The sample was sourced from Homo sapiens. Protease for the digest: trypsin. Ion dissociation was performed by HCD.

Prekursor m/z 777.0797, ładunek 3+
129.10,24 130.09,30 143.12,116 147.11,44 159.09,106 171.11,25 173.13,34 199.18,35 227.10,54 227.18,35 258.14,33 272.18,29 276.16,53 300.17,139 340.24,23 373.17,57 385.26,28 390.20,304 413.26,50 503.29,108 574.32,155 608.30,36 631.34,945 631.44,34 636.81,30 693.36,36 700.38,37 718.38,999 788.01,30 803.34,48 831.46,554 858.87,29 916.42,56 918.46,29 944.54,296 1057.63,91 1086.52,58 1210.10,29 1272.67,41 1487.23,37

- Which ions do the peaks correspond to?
  * 129.10 = y1-H2O
* 130.09 = y1-NH3
* 143.12 = a2
* 147.11 = y1
* 159.09 = imm(W)
* 171.11 = b2
* 199.18 = internal-LL-CO
* 227.10 = internal-PE
* 227.18 = internal-LL
* 258.14 = y2-H2O
* 272.18 = internal-LW-CO
* 276.16 = y2
* 300.17 = internal-LW
* 373.17 = y3-NH3
* 390.20 = y3
* 413.26 = internal-LWL
* 503.29 = y4
* 574.32 = y5
* 631.34 = y6
* 636.81 = b11^2
* 693.36 = b12^2
* 718.38 = y7
* 831.46 = y8
* 944.54 = y9
* 1057.63 = y10
* 1086.52 = b10

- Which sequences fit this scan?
  GIPESM(+15.99)RGELWLLLSGAINEK, confident, 98%

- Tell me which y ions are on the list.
  y1, y2, y3, y4, y5, y6, y7, y8, y9 and y10.

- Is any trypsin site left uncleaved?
  The enzyme failed to cut after R7, giving a count of 1.